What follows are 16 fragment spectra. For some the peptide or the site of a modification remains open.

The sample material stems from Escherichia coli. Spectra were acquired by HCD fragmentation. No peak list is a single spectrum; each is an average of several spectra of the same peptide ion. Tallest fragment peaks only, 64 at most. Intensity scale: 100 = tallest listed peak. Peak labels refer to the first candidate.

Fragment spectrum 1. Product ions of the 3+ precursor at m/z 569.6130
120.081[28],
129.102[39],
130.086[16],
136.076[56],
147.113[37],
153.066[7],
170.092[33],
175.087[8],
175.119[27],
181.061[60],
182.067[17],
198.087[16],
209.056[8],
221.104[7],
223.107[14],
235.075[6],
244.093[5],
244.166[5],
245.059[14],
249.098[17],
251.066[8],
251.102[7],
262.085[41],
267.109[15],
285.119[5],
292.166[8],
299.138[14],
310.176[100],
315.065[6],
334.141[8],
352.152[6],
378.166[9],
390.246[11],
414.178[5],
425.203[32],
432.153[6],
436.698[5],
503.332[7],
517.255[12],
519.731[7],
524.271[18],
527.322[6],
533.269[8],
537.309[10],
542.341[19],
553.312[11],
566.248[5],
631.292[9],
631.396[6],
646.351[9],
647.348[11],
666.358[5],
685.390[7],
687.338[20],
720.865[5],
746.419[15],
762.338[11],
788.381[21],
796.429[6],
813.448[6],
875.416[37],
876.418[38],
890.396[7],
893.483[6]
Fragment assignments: 120.081 immonium F, 175.119 y1, 249.098 b2-H2O, 267.109 b2, 390.246 y3, 414.178 b3, 503.332 y4, 631.396 y5, 720.865 y13(2+), 746.419 y6, 893.483 y7
Peptide: EHFANGGTFDQISKR - 99%
Modified residues: none
Calculated mass: 1705.8172 Da
Share of listed intensity explained: 14%
Protein match: Sulfate-binding protein (sbp, P0AG78)

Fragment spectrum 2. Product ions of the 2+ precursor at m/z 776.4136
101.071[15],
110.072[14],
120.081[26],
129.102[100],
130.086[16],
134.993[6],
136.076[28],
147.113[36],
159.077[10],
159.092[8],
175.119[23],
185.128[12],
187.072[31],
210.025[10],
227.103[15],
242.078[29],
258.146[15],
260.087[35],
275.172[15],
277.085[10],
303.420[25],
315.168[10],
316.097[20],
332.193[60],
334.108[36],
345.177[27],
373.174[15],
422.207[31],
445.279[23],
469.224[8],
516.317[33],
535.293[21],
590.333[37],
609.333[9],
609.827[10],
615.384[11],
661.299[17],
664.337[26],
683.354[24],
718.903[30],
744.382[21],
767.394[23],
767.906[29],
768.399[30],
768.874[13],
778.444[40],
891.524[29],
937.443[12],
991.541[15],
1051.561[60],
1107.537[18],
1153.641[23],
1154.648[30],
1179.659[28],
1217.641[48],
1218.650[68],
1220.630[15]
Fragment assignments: 101.071 immonium Q, 129.102 y1-H2O, 130.086 y1-NH3, 136.076 immonium Y, 147.113 y1, 185.128 AI internal, 242.078 b3-H2O, 258.146 y2-NH3, 260.087 b3, 275.172 y2, 315.168 y3-NH3, 332.193 y3, 345.177 a4, 373.174 b4, 445.279 y4, 469.224 b8(2+), 516.317 y5, 590.333 y10(2+), 615.384 y6, 661.299 b6, 718.903 y13(2+), 767.906 precursor-NH3(2+), 768.399 precursor-NH3(2+) isotope, 778.444 y7, 891.524 y8, 937.443 b8, 1051.561 y9, 1107.537 b10, 1179.659 y10, 1220.630 b11
Peptide: DSGIKC(cam)IYVAIGQK - 99%
Modified residues: carbamidomethylation on C6
Calculated mass: 1550.8127 Da
Share of listed intensity explained: 58%
Protein match: ATP synthase subunit alpha (atpA, P0ABB0)

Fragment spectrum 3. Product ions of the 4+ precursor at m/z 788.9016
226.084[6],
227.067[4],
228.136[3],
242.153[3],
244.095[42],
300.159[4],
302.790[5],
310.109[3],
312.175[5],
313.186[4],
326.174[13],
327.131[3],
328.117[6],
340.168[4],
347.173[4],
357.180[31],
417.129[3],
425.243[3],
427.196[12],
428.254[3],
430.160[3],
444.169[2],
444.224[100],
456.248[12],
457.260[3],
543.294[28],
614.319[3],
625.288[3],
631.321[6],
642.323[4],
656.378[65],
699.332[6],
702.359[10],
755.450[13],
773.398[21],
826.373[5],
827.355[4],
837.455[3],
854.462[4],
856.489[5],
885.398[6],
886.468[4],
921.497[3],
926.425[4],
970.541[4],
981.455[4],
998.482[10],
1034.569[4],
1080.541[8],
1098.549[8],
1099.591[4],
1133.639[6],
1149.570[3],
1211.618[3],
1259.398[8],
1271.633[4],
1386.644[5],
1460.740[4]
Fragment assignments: 226.084 b2-H2O, 227.067 b2-NH3, 242.153 QL internal, 244.095 b2, 300.159 GEL internal, 347.173 y3, 357.180 b3, 417.129 DGDE internal, 427.196 y4-NH3, 428.254 a4, 444.224 y4, 456.248 b4, 543.294 y5, 656.378 y6, 755.450 y7, 856.489 y8, 970.541 y9, 981.455 b9-H2O, 1080.541 b10-H2O, 1098.549 b10, 1099.591 y10, 1211.618 b11, 1271.633 y12, 1386.644 y13
Peptide: DQLVN(deam)EGELVLETLVIDGDENTVLVPGDR - 95%
Modified residues: deamidation on N5
Calculated mass: 3151.5772 Da
Share of listed intensity explained: 68%
Protein match: tRNA U34 carboxymethyltransferase (cmoB, P76291)

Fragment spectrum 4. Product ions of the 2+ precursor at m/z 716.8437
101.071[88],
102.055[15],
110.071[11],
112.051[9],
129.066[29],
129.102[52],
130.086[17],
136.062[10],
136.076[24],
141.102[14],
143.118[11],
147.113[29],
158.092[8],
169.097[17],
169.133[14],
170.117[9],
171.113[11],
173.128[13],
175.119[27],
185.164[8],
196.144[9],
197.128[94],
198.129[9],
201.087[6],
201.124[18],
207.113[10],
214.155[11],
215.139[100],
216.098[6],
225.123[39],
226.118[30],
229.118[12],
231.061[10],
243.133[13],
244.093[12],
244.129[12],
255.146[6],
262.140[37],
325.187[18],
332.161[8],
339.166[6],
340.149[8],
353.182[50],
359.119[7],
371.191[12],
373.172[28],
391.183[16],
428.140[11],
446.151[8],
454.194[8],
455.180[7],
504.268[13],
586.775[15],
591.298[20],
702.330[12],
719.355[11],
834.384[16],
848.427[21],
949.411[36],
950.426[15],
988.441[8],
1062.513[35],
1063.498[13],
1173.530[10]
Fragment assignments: 101.071 immonium Q, 102.055 a1, 129.102 y1-H2O, 130.086 y1-NH3, 147.113 y1, 173.128 SL-CO internal, 201.124 SL internal, 215.139 a2, 216.098 QS internal, 225.123 b2-H2O, 229.118 LD internal, 231.061 DD internal, 243.133 b2, 244.093 DQ internal, 244.129 y2-H2O, 262.140 y2, 353.182 b3-H2O, 359.119 DDQ internal, 371.191 b3, 373.172 y3-H2O, 391.183 y3, 446.151 DDQS internal, 504.268 y4, 586.775 y10-H2O(2+), 591.298 y5, 702.330 y6-NH3, 719.355 y6, 834.384 y7, 949.411 y8, 950.426 y8 isotope, 1173.530 y10-NH3
Peptide: EIQLDDQSLEDK - 99%
Modified residues: none
Calculated mass: 1431.6729 Da
Share of listed intensity explained: 59%

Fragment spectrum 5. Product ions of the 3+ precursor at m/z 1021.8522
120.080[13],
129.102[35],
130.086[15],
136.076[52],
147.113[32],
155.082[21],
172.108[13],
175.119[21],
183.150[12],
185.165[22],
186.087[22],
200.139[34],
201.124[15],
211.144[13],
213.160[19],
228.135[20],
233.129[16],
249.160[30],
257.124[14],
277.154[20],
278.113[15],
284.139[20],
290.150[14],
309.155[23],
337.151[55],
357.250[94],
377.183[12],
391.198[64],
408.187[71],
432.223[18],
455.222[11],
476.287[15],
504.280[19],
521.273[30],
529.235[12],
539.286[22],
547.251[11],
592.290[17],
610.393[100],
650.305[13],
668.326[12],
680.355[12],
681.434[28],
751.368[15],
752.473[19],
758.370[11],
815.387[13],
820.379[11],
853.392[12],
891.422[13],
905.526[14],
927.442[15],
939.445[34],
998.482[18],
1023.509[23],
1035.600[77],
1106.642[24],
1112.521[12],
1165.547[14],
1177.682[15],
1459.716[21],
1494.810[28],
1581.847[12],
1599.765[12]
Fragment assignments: 129.102 y1-H2O, 130.086 y1-NH3, 136.076 immonium Y, 147.113 y1, 155.082 PG internal, 183.150 PL-CO internal, 186.087 GQ internal, 201.124 IS internal, 211.144 PL internal, 257.124 AGQ internal, 284.139 PW internal, 337.151 b4-H2O, 357.250 y3, 408.187 b5-H2O, 521.273 b6-H2O, 539.286 b6, 610.393 y6, 668.326 b7, 681.434 y7, 751.368 b8-H2O, 752.473 y8, 927.442 b10, 998.482 b11, 1035.600 y10, 1106.642 y11, 1177.682 y12, 1494.810 y15, 1581.847 y16
Peptide: EPGAALETSAAN(deam)AGQISPGYAAPWAAPGVPLK - 80%; or EPGAALETSAANAGQ(deam)ISPGYAAPWAAPGVPLK - 10%
The site of the modification is ambiguous.
Protein match: D-amino acid dehydrogenase (dadA, P0A6J5)

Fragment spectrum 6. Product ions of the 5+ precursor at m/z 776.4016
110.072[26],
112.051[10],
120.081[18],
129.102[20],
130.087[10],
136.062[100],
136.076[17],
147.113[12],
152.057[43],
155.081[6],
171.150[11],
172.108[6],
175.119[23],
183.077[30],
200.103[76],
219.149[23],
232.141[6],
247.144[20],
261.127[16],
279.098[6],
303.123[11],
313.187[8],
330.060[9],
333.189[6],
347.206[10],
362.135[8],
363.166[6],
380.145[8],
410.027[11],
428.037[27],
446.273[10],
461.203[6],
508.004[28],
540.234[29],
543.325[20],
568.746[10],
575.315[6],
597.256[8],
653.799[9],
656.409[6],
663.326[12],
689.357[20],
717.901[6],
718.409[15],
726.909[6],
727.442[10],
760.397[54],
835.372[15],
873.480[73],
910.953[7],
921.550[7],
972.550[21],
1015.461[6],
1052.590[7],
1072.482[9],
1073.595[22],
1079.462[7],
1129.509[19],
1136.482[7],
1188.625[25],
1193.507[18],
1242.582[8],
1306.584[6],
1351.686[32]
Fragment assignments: 120.081 immonium F, 136.076 immonium Y, 175.119 y1, 347.206 y3, 362.135 YDT-H2O internal, 363.166 AQY internal, 380.145 YDT internal, 446.273 y4, 575.315 y5, 689.357 y6, 760.397 y7, 873.480 y8, 972.550 y9, 1073.595 y10, 1188.625 y11, 1351.686 y12
Peptide: DQTTQRFNVGLVAITDVQNARAQYDTVLANEVTAR - 90%
Modified residues: none
Calculated mass: 3876.9718 Da
Share of listed intensity explained: 31%
Protein match: Outer membrane protein TolC (tolC, P02930)

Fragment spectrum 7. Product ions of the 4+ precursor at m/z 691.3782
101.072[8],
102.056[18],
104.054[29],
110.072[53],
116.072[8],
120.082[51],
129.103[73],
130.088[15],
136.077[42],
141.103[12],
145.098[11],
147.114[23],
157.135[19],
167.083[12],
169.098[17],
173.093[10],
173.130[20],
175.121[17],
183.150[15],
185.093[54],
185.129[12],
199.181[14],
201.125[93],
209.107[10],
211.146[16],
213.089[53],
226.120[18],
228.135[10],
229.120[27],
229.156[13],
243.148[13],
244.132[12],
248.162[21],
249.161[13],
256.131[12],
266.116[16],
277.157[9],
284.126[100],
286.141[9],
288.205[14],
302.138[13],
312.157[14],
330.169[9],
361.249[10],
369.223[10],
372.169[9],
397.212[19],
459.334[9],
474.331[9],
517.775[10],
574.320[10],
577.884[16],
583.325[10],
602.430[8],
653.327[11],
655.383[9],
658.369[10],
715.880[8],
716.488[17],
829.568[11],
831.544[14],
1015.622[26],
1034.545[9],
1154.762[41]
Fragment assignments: 104.054 immonium M, 110.072 immonium H, 116.072 y2-NH3(2+), 120.082 immonium F, 129.103 y1-H2O, 130.088 y1-NH3, 141.103 PA-CO internal, 147.114 y1, 157.135 AI-CO internal, 169.098 PA internal, 185.093 a2, 185.129 AI internal, 213.089 b2, 228.135 IN internal, 229.156 y4-NH3(2+), 243.148 NK internal, 248.162 y2, 256.131 a3, 266.116 b3-H2O, 284.126 b3, 286.141 VDA internal, 302.138 SVD internal, 312.157 DTL-H2O internal, 330.169 DTL internal, 361.249 y3, 397.212 b4, 474.331 y4, 602.430 y5, 658.369 y12-NH3(2+), 715.880 b13(2+), 1015.622 y9
Peptide: DPAIIFHLHDTLGMSVDAINKLLTK - 99%
Modified residues: none
Calculated mass: 2761.4837 Da
Share of listed intensity explained: 57%
Protein match: Acetate kinase (ackA, P0A6A3)

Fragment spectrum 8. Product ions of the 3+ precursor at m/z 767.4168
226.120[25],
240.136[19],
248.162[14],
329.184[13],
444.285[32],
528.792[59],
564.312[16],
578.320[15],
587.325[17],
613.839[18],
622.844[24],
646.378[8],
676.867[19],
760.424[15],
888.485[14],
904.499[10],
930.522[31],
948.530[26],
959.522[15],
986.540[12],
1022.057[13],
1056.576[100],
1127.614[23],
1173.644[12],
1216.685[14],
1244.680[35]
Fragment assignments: 226.120 PQ internal, 240.136 b2-H2O, 248.162 y2, 329.184 b3, 444.285 y4, 528.792 y10(2+), 564.312 y11(2+), 578.320 b11-H2O(2+), 587.325 b11(2+), 613.839 b12-H2O(2+), 622.844 b12(2+), 646.378 y6, 676.867 y13(2+), 760.424 y7, 888.485 y8, 930.522 b9-H2O, 948.530 b9, 959.522 y9, 986.540 y19(2+), 1022.057 y20(2+), 1056.576 y10, 1127.614 y11, 1173.644 b11, 1216.685 a12, 1244.680 b12
Peptide: EKAPRPAPTPQAPAQNTTPVTK - 99%
Modified residues: none
Calculated mass: 2299.2284 Da
Share of listed intensity explained: 98%
Protein match: Septum site-determining protein MinC (minC, P18196)

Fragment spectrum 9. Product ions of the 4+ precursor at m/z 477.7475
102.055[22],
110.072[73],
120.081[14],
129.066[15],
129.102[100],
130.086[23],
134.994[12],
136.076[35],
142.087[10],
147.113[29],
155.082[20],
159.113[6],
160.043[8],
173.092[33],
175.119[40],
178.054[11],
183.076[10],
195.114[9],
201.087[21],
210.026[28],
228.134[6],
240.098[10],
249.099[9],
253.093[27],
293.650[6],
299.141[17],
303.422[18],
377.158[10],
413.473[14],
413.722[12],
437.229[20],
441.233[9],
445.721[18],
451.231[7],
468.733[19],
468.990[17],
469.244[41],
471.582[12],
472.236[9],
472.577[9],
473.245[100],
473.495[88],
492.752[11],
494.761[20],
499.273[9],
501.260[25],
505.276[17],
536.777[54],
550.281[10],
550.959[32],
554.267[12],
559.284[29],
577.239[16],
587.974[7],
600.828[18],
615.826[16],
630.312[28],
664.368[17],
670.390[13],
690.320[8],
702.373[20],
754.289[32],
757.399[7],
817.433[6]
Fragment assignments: 102.055 a1, 110.072 immonium H, 173.092 EA-CO internal, 175.119 y1, 183.076 EA-H2O internal, 201.087 EA internal, 240.098 b2-H2O, 377.158 b3-H2O, 413.473 y14(4+), 413.722 y14(4+) isotope, 437.229 y7(2+), 445.721 b8-NH3(2+), 451.231 HEAL internal, 469.244 b12(3+), 473.245 precursor-H2O(4+), 473.495 precursor-NH3(4+), 492.752 y8-NH3(2+), 501.260 y8(2+), 505.276 y13(3+), 536.777 y9(2+), 550.959 y14(3+), 577.239 b5-H2O, 600.828 y10(2+), 630.312 b11-H2O(2+), 690.320 b6-H2O, 757.399 y13(2+), 817.433 y14-NH3(2+)
Peptide: EQHEALKAQLEQGRDR - 99%
Modified residues: none
Calculated mass: 1906.9609 Da
Share of listed intensity explained: 53%
Protein match: RNA polymerase-associated protein RapA (rapA, P60240)

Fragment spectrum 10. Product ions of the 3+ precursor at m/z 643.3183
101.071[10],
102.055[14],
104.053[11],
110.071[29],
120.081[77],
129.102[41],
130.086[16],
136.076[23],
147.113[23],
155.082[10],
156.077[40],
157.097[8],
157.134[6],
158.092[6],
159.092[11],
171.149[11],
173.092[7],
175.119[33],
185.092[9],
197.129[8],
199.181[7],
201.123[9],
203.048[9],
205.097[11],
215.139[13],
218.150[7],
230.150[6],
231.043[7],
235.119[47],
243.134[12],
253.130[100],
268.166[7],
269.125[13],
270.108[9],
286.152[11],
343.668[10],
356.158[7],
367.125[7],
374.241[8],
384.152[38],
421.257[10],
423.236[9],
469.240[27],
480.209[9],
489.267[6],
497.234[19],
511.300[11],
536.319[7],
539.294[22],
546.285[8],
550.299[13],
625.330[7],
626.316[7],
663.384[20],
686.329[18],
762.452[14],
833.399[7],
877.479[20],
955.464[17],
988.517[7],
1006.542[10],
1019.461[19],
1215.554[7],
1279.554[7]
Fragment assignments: 102.055 a1, 104.053 immonium M, 110.071 immonium H, 120.081 immonium F, 156.077 y1, 235.119 y2-H2O, 253.130 y2, 268.166 GIP internal, 269.125 b2-NH3, 286.152 b2, 343.668 b6(2+), 423.236 y4, 511.300 a5, 536.319 y5, 539.294 b5, 686.329 b6, 833.399 b7, 955.464 b9-CH4SO, 1019.461 b9, 1215.554 b11-CH4SO, 1279.554 b11
Peptide: ERPGVM(ox)FADMELIGIPH - 99%
Modified residues: oxidation on M6
Calculated mass: 1926.9332 Da
Share of listed intensity explained: 47%
Protein match: Proline--tRNA ligase (proS, P16659)

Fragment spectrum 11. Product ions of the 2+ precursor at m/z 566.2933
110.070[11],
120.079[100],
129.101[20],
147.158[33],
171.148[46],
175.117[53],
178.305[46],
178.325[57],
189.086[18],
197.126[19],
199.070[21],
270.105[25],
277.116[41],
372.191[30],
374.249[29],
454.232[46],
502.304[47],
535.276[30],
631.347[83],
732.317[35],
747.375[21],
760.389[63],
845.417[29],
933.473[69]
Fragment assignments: 120.079 immonium F, 175.117 y1, 197.126 a2, 277.116 FE internal, 372.191 b3, 374.249 y3, 454.232 y7(2+), 502.304 y4, 631.347 y5, 760.389 y6
Peptide: E(pyro)LFEEQAKR - 99%
Modified residues: cyclisation to pyroglutamate on E1
Calculated mass: 1130.5720 Da
Share of listed intensity explained: 53%
Protein match: Trigger factor (tig, P0A850)

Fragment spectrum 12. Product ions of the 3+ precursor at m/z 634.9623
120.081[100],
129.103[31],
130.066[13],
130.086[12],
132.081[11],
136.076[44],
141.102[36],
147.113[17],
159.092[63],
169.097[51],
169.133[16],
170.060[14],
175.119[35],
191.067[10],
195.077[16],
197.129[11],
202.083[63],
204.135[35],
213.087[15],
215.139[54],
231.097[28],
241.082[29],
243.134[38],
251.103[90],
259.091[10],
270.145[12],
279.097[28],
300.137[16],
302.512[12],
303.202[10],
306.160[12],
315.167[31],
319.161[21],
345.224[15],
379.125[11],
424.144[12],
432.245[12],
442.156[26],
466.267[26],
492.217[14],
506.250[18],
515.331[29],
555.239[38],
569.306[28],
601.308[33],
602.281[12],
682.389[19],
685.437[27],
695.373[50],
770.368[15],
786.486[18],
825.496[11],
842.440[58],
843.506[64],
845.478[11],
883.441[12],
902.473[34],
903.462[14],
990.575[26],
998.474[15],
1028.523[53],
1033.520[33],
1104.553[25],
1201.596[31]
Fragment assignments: 129.103 y1-H2O, 130.086 y1-NH3, 136.076 immonium Y, 147.113 y1, 204.135 y2, 213.087 a2, 241.082 b2, 300.137 PAM internal, 315.167 SNL internal, 319.161 y3, 424.144 b4-H2O, 432.245 y4, 442.156 b4, 555.239 b5, 569.306 y5, 601.308 y11(2+), 682.389 y6, 902.473 y8, 903.462 y8 isotope, 1033.520 y9, 1104.553 y10, 1201.596 y11
Peptide: E(pyro)ESNLM(ox)PAMGYLHIDGK - 99%
Modified residues: cyclisation to pyroglutamate on E1 and oxidation on M6
Calculated mass: 1901.8652 Da
Share of listed intensity explained: 31%

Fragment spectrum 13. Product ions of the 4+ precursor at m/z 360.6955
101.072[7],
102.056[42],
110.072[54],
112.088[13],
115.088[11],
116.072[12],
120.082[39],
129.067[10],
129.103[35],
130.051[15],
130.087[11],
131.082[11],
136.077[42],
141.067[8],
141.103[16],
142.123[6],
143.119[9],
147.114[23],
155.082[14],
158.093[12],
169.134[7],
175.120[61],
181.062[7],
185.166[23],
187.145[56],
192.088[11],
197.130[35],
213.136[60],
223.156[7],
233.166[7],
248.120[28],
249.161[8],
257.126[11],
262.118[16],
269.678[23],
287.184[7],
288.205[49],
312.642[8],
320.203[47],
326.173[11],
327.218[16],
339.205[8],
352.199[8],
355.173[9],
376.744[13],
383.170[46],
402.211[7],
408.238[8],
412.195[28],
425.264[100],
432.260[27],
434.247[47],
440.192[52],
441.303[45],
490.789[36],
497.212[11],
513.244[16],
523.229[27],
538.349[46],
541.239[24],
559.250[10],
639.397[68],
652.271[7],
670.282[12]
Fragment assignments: 102.056 a1, 110.072 immonium H, 112.088 immonium R-NH3, 158.093 y1-NH3, 175.120 y1, 192.088 b3-H2O(2+), 213.136 y3(2+), 269.678 y4(2+), 288.205 y2, 320.203 y5(2+), 352.199 TLH internal, 376.744 y6(2+), 383.170 b3-H2O, 408.238 y3-NH3, 425.264 y3, 432.260 y7-H2O(2+), 440.192 b4-H2O, 538.349 y4, 541.239 b5-H2O, 559.250 b5, 639.397 y5, 670.282 b6-H2O
Peptide: EDRGTEITLHLR - 99%
Modified residues: none
Calculated mass: 1438.7528 Da
Share of listed intensity explained: 51%
Protein match: Chaperone protein HtpG (htpG, P0A6Z3)

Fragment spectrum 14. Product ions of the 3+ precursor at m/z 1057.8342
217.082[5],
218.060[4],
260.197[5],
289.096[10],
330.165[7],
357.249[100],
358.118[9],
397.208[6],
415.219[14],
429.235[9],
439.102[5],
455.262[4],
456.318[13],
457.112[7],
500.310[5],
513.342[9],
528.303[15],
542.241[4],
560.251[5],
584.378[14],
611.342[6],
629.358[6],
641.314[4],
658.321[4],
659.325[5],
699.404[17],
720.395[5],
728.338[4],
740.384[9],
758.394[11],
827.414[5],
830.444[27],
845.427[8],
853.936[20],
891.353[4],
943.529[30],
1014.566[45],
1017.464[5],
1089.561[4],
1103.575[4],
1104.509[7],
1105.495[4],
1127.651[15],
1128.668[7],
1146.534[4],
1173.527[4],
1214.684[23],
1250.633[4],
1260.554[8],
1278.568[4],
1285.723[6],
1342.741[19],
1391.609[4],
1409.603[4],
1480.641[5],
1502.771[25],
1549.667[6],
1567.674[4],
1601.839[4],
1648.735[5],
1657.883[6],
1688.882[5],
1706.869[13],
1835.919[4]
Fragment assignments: 845.427 y15-NH3(2+), 853.936 y15(2+), 1103.575 y10, 1250.633 y11, 1688.882 y15-H2O, 1706.869 y15, 1835.919 y16
Peptide: EMFATVGEN(deam)AWVEPPVYFSYGSNIHIGR - 60%

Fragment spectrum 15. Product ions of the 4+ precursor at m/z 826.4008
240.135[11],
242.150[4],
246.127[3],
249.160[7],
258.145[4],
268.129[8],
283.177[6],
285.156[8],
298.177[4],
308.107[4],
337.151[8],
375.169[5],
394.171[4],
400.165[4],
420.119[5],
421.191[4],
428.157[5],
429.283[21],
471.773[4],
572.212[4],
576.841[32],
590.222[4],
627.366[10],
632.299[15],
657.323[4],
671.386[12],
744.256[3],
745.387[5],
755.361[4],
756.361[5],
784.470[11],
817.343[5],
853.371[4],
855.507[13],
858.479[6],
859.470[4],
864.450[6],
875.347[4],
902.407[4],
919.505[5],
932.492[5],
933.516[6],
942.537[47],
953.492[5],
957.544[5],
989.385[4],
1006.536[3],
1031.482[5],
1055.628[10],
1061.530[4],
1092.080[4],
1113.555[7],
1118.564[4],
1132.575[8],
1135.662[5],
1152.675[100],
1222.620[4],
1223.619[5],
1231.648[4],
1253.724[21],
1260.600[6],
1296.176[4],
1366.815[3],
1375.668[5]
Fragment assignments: 242.150 GLA internal, 258.145 a3, 268.129 b3-H2O, 283.177 PGK internal, 285.156 GLN internal, 298.177 PIS internal, 375.169 C(cam)IT internal, 420.119 C(cam)GSD internal, 428.157 b4-H2O, 429.283 y4, 471.773 y9(2+), 572.212 b6-H2O, 576.841 y11(2+), 590.222 b6, 627.366 y12(2+), 671.386 y6, 744.256 b8-H2O, 784.470 y7, 853.371 b17(2+), 855.507 y8, 942.537 y9, 1055.628 y10, 1092.080 y21(2+), 1152.675 y11, 1253.724 y12, 1366.815 y13
Peptide: EGVC(cam)GSDGLNMN(deam)GKN(deam)GLAC(cam)ITPISALNQPGKK - 85%
Modified residues: carbamidomethylation on C4, deamidation on N12, deamidation on N15 and carbamidomethylation on C19
Calculated mass: 3301.5741 Da
Share of listed intensity explained: 64%
Protein match: Succinate dehydrogenase iron-sulfur subunit (sdhB, P07014)

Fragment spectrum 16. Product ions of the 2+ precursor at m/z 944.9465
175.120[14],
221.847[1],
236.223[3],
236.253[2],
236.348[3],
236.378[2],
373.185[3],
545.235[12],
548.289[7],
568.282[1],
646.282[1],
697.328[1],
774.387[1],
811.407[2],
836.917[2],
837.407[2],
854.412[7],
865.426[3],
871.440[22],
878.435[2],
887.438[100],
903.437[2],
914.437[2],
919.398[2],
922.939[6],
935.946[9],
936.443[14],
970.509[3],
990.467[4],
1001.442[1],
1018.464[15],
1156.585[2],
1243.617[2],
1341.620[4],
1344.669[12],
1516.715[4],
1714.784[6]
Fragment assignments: 175.120 y1, 373.185 b3, 545.235 b5, 548.289 y4, 568.282 PPEMI internal, 646.282 b6, 697.328 PPEMIE internal, 774.387 y6, 836.917 y14(2+), 837.407 y14(2+) isotope, 854.412 y7-NH3, 871.440 y7, 878.435 y15-H2O(2+), 887.438 y15(2+), 919.398 b8, 935.946 precursor-H2O(2+), 936.443 precursor-NH3(2+), 970.509 y8, 990.467 a9, 1001.442 b9-NH3, 1018.464 b9, 1156.585 y9, 1243.617 y10, 1341.620 b12, 1344.669 y11, 1516.715 y13, 1714.784 b15
Peptide: DTRGDTSWVPPEMIER - 99%
Modified residues: none
Calculated mass: 1887.8785 Da
Share of listed intensity explained: 90%
Protein match: Ferrienterobactin receptor (fepA, P05825)